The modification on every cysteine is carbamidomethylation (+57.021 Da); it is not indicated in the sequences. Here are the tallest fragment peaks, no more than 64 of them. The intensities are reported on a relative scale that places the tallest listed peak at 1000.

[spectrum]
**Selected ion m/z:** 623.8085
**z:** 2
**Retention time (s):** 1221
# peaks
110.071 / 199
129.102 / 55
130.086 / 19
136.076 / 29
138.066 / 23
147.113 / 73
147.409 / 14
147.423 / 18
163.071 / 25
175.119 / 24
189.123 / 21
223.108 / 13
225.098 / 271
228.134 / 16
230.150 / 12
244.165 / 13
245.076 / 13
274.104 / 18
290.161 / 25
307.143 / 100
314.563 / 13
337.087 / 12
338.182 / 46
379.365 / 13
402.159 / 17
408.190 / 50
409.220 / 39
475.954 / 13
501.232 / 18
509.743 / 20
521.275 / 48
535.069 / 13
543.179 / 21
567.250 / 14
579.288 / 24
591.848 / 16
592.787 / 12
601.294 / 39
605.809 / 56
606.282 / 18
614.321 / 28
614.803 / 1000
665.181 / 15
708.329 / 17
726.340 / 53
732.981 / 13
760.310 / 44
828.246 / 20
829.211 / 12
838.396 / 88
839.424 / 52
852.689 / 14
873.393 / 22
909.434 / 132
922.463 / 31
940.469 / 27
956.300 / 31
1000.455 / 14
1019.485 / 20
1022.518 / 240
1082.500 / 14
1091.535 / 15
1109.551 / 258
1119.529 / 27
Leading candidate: HSLASTELTCK
Match confidence: almost certain
Could also be: none found
Modifications: only the fixed ones
Formula: C51H87N15O19S
Theoretical neutral mass: 1245.6023 Da
Mass error: +0.1 ppm
Bond coverage: 8 of 10
Explained peaks: 147.113 y1, 307.143 y2, 408.190 y3, 521.275 y4, 838.396 y7, 909.434 y8, 1022.518 y9, 1109.551 y10, 225.098 b2, 338.182 b3, 409.220 b4, 726.340 b7, 839.424 b8, 940.469 b9, 129.102 y1-H2O, 130.086 y1-NH3, 1091.535 y10-H2O, 579.288 b6-H2O, 708.329 b7-H2O, 922.463 b9-H2O, 1082.500 b10-H2O, 614.803 p-H2O^2, 110.071 imm. H

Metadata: Fragmentation mode: HCD. Source: synthetic peptides.